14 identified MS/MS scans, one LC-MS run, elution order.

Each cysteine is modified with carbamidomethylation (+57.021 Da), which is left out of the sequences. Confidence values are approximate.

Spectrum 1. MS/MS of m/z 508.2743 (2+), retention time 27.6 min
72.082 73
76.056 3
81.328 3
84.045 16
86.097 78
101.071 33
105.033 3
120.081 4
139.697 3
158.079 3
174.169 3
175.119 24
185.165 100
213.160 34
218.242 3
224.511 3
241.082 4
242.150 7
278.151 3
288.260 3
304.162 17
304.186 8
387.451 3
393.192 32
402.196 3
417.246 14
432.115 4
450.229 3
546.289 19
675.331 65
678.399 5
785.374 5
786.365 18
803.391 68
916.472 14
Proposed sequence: VLQEELER [0.99]
Share of listed intensity explained: 91%
Fragment annotation:
72.082 imm V
84.045 imm E-H2O
86.097 imm L/I
101.071 imm Q
175.119 y_1
185.165 a_2
213.160 b_2
242.150 int LQ
304.162 y_2
393.192 y_6-H2O^2+
402.196 y_6^2+
417.246 y_3
450.229 y_7-NH3^2+
546.289 y_4
675.331 y_5
785.374 y_6-H2O
786.365 y_6-NH3
803.391 y_6
916.472 y_7

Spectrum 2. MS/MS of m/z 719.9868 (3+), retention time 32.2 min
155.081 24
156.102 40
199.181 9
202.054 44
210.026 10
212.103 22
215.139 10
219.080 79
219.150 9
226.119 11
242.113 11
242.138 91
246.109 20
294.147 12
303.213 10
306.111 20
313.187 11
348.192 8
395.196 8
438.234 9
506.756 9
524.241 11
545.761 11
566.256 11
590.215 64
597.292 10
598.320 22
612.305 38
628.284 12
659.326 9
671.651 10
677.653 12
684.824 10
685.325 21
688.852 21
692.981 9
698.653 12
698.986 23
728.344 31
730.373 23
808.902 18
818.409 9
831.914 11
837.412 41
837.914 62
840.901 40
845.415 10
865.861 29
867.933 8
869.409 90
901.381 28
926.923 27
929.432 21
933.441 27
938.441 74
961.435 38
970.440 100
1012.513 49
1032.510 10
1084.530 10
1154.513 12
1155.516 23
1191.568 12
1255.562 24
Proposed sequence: AM[+15.9949]SDGPQSLTPDRFDETM[+15.9949]K [0.99]
Share of listed intensity explained: 49%
Fragment annotation:
155.081 b_2-CH4SO
219.080 b_2
242.113 b_3-CH4SO
294.147 y_2
306.111 b_3
395.196 y_3
524.241 y_4
628.284 y_10^2+
684.824 y_11^2+
698.653 prec-CH4SO^3+
698.986 prec-CH4SO^3+ 13C
728.344 y_12^2+
808.902 y_14-CH4SO^2+
837.412 y_15-CH4SO^2+
837.914 y_15-CH4SO^2+ 13C
840.901 y_14^2+
869.409 y_15^2+
926.923 y_16^2+
938.441 y_17-CH4SO^2+
961.435 y_17-H2O^2+
970.440 y_17^2+
1154.513 y_9
1191.568 y_10-CH4SO
1255.562 y_10

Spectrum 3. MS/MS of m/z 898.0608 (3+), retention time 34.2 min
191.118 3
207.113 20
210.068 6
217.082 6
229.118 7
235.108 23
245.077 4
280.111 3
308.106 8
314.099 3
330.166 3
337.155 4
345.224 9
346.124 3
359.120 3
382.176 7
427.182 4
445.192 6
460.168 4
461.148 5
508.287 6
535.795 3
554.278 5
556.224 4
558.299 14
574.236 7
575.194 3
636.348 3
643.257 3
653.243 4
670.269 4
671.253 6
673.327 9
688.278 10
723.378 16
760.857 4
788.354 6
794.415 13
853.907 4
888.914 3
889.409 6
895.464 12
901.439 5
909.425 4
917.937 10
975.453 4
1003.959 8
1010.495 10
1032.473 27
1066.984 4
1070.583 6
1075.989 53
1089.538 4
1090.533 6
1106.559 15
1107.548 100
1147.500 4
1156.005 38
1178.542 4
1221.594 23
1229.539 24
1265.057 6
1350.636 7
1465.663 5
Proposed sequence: YAFCSGGDQSVRGEGGYIDDQGTPR [0.99]
Share of listed intensity explained: 46%
Fragment annotation:
207.113 a_2
229.118 int ID
235.108 b_2
280.111 int FC-CO
308.106 int FC
359.120 int DDQ
382.176 b_3
558.299 y_5
673.327 y_6
760.857 y_14^2+
788.354 y_7
853.907 y_16^2+
901.439 y_8
909.425 y_17-NH3^2+
917.937 y_17^2+
975.453 y_18^2+
1003.959 y_19^2+
1032.473 y_20^2+
1066.984 y_21-H2O^2+
1075.989 y_21^2+
1147.500 y_22-NH3^2+
1156.005 y_22^2+
1178.542 y_11
1229.539 y_23^2+
1265.057 y_24^2+

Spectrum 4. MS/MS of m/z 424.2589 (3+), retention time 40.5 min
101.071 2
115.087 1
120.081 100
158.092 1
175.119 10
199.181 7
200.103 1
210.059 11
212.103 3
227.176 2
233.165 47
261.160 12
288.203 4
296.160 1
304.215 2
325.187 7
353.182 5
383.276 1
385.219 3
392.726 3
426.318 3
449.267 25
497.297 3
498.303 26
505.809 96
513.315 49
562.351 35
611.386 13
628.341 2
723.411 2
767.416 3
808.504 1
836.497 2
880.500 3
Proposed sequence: FLIIRDPQLR [0.99]
Share of listed intensity explained: 89%
Fragment annotation:
101.071 imm Q
120.081 imm F
158.092 y_1-NH3
175.119 y_1
199.181 int LI-CO
227.176 int LI
233.165 a_2
261.160 b_2
288.203 y_2
383.276 int IIR
385.219 int IRD
392.726 y_6^2+
449.267 y_7^2+
497.297 y_8-NH3^2+
498.303 int IIRD
505.809 y_8^2+
513.315 y_4
562.351 y_9^2+
628.341 y_5
767.416 y_6-NH3
880.500 y_7-NH3

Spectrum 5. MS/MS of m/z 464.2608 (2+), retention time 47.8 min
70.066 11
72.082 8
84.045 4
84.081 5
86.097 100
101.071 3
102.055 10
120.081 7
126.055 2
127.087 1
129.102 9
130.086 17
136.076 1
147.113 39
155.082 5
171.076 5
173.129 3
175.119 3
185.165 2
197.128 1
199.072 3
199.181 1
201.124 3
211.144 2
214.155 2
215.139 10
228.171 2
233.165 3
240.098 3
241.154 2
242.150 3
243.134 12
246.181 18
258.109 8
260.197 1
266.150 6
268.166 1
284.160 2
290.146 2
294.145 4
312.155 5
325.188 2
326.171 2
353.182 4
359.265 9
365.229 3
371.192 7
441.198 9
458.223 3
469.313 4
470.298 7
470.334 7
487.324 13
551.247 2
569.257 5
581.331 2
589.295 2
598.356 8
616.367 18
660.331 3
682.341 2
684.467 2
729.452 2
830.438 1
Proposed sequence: [-17.0265]-QSLEQIVK [0.99]
Share of listed intensity explained: 84%
Fragment annotation:
72.082 imm V
84.045 a_1
84.081 imm K-NH3
86.097 imm L/I
101.071 imm Q
102.055 imm E
129.102 y_1-H2O
130.086 y_1-NH3
147.113 y_1
171.076 a_2
173.129 int SL-CO
199.072 b_2
201.124 int SL
214.155 int QI-CO
215.139 int LE-CO
228.171 y_2-H2O
240.098 int EQ-H2O
242.150 int QI
243.134 int LE
246.181 y_2
258.109 int EQ
284.160 a_3
294.145 b_3-H2O
312.155 b_3
353.182 int LEQ-H2O
359.265 y_3
365.229 y_6^2+
371.192 int LEQ
441.198 b_4
458.223 int SLEQ
469.313 y_4-H2O
470.298 y_4-NH3
487.324 y_4
551.247 b_5-H2O
569.257 b_5
598.356 y_5-H2O
616.367 y_5
682.341 b_6
729.452 y_6

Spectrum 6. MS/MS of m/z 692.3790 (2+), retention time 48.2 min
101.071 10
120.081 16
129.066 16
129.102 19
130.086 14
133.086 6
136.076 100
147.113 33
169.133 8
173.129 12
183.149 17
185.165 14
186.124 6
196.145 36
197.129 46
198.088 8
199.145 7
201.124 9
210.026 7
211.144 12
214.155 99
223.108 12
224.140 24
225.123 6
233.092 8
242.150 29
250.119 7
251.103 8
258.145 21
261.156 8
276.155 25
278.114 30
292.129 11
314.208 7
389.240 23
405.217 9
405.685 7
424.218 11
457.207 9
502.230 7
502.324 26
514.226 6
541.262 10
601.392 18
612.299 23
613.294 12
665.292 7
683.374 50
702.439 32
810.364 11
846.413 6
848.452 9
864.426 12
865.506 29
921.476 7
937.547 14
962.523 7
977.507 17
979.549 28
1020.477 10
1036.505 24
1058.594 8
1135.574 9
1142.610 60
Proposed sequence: QIYNYTVLLEK [0.99]
Share of listed intensity explained: 65%
Fragment annotation:
101.071 a_1
129.102 y_1-H2O
130.086 y_1-NH3
136.076 imm Y
147.113 y_1
173.129 int TV-CO
201.124 int TV
214.155 a_2
224.140 b_2-H2O
225.123 b_2-NH3
242.150 b_2
250.119 int YN-CO
258.145 y_2-H2O
276.155 y_2
278.114 int YN
314.208 int TVL
389.240 y_3
405.217 b_3
502.230 b_4-NH3
502.324 y_4
601.392 y_5
665.292 b_5-NH3
683.374 prec-H2O^2+
702.439 y_6
864.426 b_7-H2O
865.506 y_7
962.523 y_8-NH3
977.507 b_8-H2O
979.549 y_8
1142.610 y_9

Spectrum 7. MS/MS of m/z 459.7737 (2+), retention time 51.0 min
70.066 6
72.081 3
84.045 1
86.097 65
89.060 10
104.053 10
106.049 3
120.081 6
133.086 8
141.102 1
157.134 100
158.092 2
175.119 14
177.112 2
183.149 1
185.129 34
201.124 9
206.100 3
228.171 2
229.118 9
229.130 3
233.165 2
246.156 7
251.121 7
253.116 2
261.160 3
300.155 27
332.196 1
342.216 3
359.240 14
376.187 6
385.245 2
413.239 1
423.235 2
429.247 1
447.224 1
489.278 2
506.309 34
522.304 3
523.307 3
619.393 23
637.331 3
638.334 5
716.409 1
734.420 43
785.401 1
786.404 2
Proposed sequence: ALDLFLAR [0.99]
Share of listed intensity explained: 84%
Fragment annotation:
86.097 imm L/I
120.081 imm F
157.134 a_2
158.092 y_1-NH3
175.119 y_1
185.129 b_2
201.124 int LD-CO
229.118 int LD
229.130 y_2-NH3
233.165 int LF-CO
246.156 y_2
261.160 int LF
300.155 b_3
332.196 int FLA
342.216 y_3-NH3
359.240 y_3
376.187 int DLF
385.245 a_4
413.239 b_4
489.278 y_4-NH3
506.309 y_4
619.393 y_5
716.409 y_6-H2O
734.420 y_6

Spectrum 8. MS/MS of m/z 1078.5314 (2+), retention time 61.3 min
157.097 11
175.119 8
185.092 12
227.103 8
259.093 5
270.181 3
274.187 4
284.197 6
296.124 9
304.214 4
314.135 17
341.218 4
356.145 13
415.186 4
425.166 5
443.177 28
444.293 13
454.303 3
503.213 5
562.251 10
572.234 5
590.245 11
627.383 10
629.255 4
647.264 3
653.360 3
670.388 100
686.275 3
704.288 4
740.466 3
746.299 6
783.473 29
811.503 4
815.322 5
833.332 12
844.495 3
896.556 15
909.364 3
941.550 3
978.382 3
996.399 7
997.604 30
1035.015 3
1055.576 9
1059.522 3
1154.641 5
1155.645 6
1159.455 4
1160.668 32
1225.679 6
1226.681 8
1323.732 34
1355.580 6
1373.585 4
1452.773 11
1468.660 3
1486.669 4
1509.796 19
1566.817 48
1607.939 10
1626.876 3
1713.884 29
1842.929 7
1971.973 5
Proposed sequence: SPEEFGGEYYTLLPEGLVR [0.99]
Share of listed intensity explained: 85%
Fragment annotation:
157.097 a_2
175.119 y_1
185.092 b_2
227.103 int PE
259.093 int EE
270.181 int GLV
274.187 y_2
296.124 b_3-H2O
314.135 b_3
356.145 int PEE
425.166 b_4-H2O
443.177 b_4
444.293 y_4
503.213 int PEEF
562.251 a_5
572.234 b_5-H2O
590.245 b_5
629.255 b_6-H2O
647.264 b_6
653.360 y_6-NH3
670.388 y_6
686.275 b_7-H2O
704.288 b_7
783.473 y_7
815.322 b_8-H2O
833.332 b_8
896.556 y_8
978.382 b_9-H2O
996.399 b_9
997.604 y_9
1035.015 y_18^2+
1159.455 b_10
1160.668 y_10
1323.732 y_11
1355.580 b_12-H2O
1373.585 b_12
1452.773 y_12
1468.660 b_13-H2O
1486.669 b_13
1509.796 y_13
1566.817 y_14
1713.884 y_15
1842.929 y_16
1971.973 y_17

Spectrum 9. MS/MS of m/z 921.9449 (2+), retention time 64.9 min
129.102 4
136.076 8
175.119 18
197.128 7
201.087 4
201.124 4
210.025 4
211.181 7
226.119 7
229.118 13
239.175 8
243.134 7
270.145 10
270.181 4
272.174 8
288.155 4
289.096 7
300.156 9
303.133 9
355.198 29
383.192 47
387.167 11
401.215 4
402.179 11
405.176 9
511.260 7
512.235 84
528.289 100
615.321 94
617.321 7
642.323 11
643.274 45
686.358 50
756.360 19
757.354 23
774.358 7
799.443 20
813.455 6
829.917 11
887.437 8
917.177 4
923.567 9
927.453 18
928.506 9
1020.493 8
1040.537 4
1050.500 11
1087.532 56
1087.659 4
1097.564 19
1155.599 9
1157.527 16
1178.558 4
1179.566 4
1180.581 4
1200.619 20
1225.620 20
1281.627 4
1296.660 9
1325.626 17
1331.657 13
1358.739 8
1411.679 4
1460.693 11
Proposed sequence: EFQIFQYLMQNPER [0.85]
Share of listed intensity explained: 10%
Fragment annotation:
136.076 imm Y
175.119 y_1
387.167 b_3-H2O
401.215 y_3
405.176 b_3
774.358 y_6
887.437 y_7
1050.500 y_8
1178.558 y_9
1179.566 y_9 13C
1325.626 y_10

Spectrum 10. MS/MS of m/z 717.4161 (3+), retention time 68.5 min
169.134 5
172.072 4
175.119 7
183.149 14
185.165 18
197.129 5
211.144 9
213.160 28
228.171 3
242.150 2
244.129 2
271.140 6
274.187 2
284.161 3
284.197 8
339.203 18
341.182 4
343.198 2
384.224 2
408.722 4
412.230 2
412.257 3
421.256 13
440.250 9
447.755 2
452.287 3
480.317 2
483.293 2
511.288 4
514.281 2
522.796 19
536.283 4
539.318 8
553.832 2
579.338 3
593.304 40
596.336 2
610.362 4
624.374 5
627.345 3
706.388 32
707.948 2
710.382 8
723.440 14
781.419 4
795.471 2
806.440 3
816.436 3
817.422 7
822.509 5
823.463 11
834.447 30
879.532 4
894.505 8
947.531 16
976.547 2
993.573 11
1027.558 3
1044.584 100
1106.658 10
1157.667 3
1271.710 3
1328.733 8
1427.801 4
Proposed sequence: VLAPVSGVVGNLPLQIGDFVR [0.99]
Share of listed intensity explained: 89%
Fragment annotation:
169.134 int PV-CO
172.072 int GN
175.119 y_1
183.149 int LP-CO
185.165 a_2
197.129 int PV
211.144 int LP
213.160 b_2
242.150 int LQ
244.129 int VSG
271.140 int VGN
274.187 y_2
284.161 int PVS
284.197 b_3
339.203 int PLQ
341.182 int PVSG
343.198 int VSGV
384.224 int VGNL
408.722 y_7-H2O^2+
412.257 int LQIG
421.256 y_3
440.250 int PVSGV
452.287 int LPLQ
480.317 b_5
514.281 y_9-NH3^2+
522.796 y_9^2+
536.283 y_4
539.318 int PVSGVV
579.338 y_10^2+
593.304 y_5
624.374 b_7
706.388 y_6
723.440 b_8
816.436 y_7-H2O
817.422 y_7-NH3
822.509 b_9
834.447 y_7
879.532 b_10
947.531 y_8
976.547 b_11-NH3
993.573 b_11
1027.558 y_9-NH3
1044.584 y_9
1106.658 b_12
1157.667 y_10
1271.710 y_11
1328.733 y_12
1427.801 y_13

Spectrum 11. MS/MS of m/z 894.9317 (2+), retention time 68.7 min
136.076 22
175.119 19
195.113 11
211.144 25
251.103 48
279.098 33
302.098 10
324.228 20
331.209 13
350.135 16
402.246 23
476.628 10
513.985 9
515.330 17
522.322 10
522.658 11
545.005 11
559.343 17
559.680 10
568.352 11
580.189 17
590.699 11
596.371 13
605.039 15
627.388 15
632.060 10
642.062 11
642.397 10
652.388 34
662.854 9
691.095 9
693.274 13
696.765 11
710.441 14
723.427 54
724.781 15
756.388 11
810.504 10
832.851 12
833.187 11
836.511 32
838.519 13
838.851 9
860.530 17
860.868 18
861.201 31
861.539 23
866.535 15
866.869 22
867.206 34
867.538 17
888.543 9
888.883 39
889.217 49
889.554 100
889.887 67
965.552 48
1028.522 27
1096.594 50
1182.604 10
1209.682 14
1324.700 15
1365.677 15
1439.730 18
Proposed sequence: DYADDLMEIAHLAGVR [0.99]
Share of listed intensity explained: 38%
Fragment annotation:
136.076 imm Y
175.119 y_1
251.103 a_2
279.098 b_2
302.098 int ADD
331.209 y_3
350.135 b_3
402.246 y_4
515.330 y_5
580.189 b_5
652.388 y_6
662.854 y_12^2+
693.274 b_6
723.427 y_7
836.511 y_8
965.552 y_9
1096.594 y_10
1209.682 y_11
1324.700 y_12
1439.730 y_13

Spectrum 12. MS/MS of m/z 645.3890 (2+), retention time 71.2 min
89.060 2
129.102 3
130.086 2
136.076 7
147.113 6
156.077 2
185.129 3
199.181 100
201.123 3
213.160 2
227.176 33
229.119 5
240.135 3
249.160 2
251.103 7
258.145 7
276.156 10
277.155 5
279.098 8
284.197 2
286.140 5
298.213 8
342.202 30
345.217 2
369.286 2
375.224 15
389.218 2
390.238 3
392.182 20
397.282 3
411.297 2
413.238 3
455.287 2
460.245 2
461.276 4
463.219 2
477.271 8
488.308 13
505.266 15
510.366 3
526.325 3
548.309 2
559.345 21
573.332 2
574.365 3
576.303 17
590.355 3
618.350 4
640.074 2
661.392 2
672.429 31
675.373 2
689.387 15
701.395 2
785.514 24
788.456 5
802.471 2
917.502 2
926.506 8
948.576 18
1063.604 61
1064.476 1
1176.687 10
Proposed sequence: LLDYLLALVEK [0.99]
Share of listed intensity explained: 85%
Fragment annotation:
129.102 y_1-H2O
130.086 y_1-NH3
136.076 imm Y
147.113 y_1
185.129 int LA
199.181 a_2
201.123 int LD-CO
213.160 int LV
227.176 b_2
229.119 int LD
249.160 int YL-CO
251.103 int DY-CO
258.145 y_2-H2O
276.156 y_2
277.155 int YL
279.098 int DY
284.197 int ALV
298.213 int LLA
342.202 b_3
375.224 y_3
390.238 int YLL
392.182 int LDY
397.282 int LALV
411.297 int LLAL
413.238 int ALVE
461.276 int YLLA
477.271 a_4
488.308 y_4
505.266 b_4
559.345 y_5
590.355 a_5
618.350 b_5
672.429 y_6
785.514 y_7
802.471 b_7
948.576 y_8
1063.604 y_9
1176.687 y_10

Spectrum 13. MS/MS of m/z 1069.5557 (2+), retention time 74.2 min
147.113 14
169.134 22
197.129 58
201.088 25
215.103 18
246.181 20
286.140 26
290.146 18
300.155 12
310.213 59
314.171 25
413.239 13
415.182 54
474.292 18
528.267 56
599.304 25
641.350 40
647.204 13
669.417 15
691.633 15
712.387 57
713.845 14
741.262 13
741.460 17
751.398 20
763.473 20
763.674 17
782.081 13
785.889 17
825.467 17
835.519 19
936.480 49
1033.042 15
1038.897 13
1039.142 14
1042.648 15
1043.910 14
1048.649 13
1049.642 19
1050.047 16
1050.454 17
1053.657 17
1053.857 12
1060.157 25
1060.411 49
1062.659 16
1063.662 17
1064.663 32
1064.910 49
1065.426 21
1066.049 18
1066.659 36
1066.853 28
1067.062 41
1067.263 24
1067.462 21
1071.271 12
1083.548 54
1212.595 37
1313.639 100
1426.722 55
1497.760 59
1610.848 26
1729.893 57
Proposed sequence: DVAELLALTEFGQNYDIVK [0.99]
Share of listed intensity explained: 45%
Fragment annotation:
147.113 y_1
201.088 int AE
215.103 b_2
246.181 y_2
286.140 b_3
300.155 int VAE
314.171 int AEL
413.239 int VAEL
415.182 b_4
474.292 y_4
528.267 b_5
641.350 b_6
712.387 b_7
751.398 y_6
825.467 b_8
936.480 y_8
1083.548 y_9
1212.595 y_10
1313.639 y_11
1426.722 y_12
1497.760 y_13
1610.848 y_14

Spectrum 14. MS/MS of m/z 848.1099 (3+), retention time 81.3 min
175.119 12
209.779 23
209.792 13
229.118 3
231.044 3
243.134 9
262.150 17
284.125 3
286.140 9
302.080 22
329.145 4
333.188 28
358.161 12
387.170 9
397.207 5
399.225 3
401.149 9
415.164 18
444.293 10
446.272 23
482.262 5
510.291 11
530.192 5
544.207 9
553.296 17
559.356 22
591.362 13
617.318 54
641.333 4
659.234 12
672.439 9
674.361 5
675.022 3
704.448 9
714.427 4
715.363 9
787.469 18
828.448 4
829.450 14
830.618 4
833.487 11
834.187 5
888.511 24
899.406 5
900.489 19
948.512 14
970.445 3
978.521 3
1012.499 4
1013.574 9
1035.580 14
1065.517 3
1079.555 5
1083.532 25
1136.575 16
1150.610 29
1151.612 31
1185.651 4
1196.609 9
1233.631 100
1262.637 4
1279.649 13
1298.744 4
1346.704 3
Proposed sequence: GLDGVQAEELAILPGMDEIFGLVR [0.99]
Share of listed intensity explained: 40%
Fragment annotation:
175.119 y_1
286.140 b_3
329.145 int QAE
358.161 int DEI
401.149 int PGMD
444.293 y_4
530.192 int PGMDE
591.362 y_5
617.318 y_11^2+
704.448 y_6
833.487 y_7
899.406 b_9
948.512 y_8
1012.499 b_10
1065.517 b_11-H2O
1079.555 y_9
1083.532 b_11
1136.575 y_10
1196.609 b_12
1233.631 y_11
1346.704 y_12

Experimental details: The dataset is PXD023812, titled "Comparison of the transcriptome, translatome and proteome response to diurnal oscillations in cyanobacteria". organism=Synechocystis sp. PCC 6803 substr. GT-I. Bead-beating lysis in 8 M urea/TEAB, DTT/CAA reduction-alkylation, Lys-C then trypsin digestion, C18 Sep-Pak cleanup; nanoLC on 50 cm C18 column, 90 min gradient, Q Exactive HF data-dependent Top 8 acquisition. Conditions of this sample: strain: PCC 6803 substrain GT-I; material: cells; medium: BG-11; setting: turbidostat photobioreactor, artificial day-night light regime, 7% CO2. The proteins underwent trypsin digestion. Peptides were fragmented with HCD and the spectra were recorded on Q Exactive HF.